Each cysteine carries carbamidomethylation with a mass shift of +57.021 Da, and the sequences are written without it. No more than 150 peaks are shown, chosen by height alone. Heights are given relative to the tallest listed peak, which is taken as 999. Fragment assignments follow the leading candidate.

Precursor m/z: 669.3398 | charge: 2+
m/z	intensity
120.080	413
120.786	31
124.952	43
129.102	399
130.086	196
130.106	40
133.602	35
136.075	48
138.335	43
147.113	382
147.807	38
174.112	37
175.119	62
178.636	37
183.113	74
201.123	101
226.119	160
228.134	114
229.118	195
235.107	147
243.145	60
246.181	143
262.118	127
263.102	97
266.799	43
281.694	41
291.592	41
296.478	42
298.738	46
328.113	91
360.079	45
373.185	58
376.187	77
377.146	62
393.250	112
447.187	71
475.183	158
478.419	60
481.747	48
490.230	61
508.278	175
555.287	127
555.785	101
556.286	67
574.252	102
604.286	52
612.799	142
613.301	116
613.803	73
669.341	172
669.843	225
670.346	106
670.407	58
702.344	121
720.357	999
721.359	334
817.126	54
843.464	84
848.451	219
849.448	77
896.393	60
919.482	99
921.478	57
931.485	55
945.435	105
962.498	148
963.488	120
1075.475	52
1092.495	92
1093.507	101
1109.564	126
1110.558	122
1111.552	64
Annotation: 147.113 (y1) | 246.181 (y2) | 393.250 (y3) | 508.278 (y4) | 720.357 (y6) | 848.451 (y7) | 962.498 (y8) | 481.747 (y8(2+)) | 1109.564 (y9) | 555.287 (y9(2+)) | 612.799 (y10(2+)) | 229.118 (b2) | 376.187 (b3) | 490.230 (b4) | 945.435 (b8) | 1092.495 (b9) | 129.102 (y1-18) | 130.086 (y1-17) | 702.344 (y6-18) | 604.286 (y10-17(2+)) | 1075.475 (b9-17) | 201.123 (a2) | 669.341 (precursor(2+)) | 235.107 (internal N[Deamidated]F-28) | 243.145 (internal NK) | 262.118 (internal FN) | 263.102 (internal N[Deamidated]F) | 328.113 (internal PDD) | 377.146 (internal N[Deamidated]FN) | 475.183 (internal PDDF) | 574.252 (internal PDDFV) | 120.080 (imm(F)) | 130.106 (y1-18+i) | 555.785 (y9(2+)+i) | 556.286 (y9(2+)+2i) | 613.301 (y10(2+)+i) | 613.803 (y10(2+)+2i) | 669.843 (precursor(2+)+i) | 670.346 (precursor(2+)+2i) | 721.359 (y6+i) | 849.448 (y7+i) | 1093.507 (b9+i) | 1110.558 (y9+i) | 1111.552 (y9+2i)
Top hit: LN[Deamidated]FNKPDDFVK, confident, 99%
Theoretical neutral mass: 1336.6663 Da
Precursor error: -0.9 ppm
Intensity explained: 80%
Backbone bonds with an ion: 9 of 10
Protein: VWFA domain-containing protein (Fjoh_2058, A5FI82)
Location: 387-397
Organism: Flavobacterium johnsoniae
Measured neutral mass: 1336.665 Da

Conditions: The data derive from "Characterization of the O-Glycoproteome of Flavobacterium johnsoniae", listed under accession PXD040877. Sample organism: Flavobacterium johnsoniae UW101. The sample: strain: UW101; extract: SDS-PAGE gel bands, trypsin digest. The proteins underwent trypsin digestion. Mass spectrometer used: Orbitrap Fusion Lumos.